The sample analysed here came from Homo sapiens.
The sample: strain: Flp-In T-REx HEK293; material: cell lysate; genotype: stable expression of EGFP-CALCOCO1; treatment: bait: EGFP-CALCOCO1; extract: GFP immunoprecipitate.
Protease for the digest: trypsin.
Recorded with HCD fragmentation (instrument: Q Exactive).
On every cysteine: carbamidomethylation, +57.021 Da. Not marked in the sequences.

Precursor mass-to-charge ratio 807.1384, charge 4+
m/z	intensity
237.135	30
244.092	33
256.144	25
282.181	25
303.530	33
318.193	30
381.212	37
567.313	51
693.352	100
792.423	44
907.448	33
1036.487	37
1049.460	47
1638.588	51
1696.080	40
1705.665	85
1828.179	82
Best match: HVVLDEVDQM[Oxidation]LDM[Oxidation]GFADQVEEILSVAYK
Confidence: 0.60
Fragment annotation: 237.135 = b2 | 244.092 = int(DQ) | 318.193 = b3-H2O | 381.212 = y3 | 567.313 = y5 | 693.352 = b6 | 792.423 = b7 | 907.448 = b8